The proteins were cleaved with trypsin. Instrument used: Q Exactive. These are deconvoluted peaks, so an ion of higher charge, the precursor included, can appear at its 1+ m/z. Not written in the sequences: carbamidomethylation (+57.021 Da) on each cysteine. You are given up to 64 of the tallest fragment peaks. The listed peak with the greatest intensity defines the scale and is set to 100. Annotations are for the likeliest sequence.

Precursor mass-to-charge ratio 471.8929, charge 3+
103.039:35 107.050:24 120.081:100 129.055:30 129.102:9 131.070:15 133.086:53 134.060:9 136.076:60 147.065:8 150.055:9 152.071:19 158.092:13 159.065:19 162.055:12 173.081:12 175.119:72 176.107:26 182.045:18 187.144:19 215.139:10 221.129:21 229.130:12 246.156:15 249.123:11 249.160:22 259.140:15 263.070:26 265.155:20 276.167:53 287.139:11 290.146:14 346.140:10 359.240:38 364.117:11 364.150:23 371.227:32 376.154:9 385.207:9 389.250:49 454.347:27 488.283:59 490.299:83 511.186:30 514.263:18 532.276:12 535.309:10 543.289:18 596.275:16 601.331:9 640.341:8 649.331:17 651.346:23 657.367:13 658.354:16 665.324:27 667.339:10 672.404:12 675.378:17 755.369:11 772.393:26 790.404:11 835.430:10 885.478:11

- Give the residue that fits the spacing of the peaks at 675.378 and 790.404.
  They sit 115.026 apart, and that matches aspartate (D) (residue mass 115.027).

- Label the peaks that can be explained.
  120.081: Imm-F, 158.092: y1-NH3, 175.119: y1, 221.129: a2, 249.123: b2, 259.140: y2-NH3, 276.167: y2, 346.140: b3-H2O, 364.117: int. TDM[Oxidation], 364.150: b3, 376.154: int. DM[Oxidation]I, 389.250: y3, 490.299: y4, 511.186: b4, 601.331: y5-NH3, 657.367: y6-H2O, 658.354: y6-NH3, 675.378: y6, 772.393: y7-H2O, 790.404: y7, 885.478: y8-H2O

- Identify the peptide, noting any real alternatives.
    FTDM[Oxidation]IDGQTITR, probability 99%

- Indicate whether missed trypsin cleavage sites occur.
  No.

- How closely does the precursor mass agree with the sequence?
  Compared with the calculated m/z (471.8941), the error amounts to -2.6 ppm.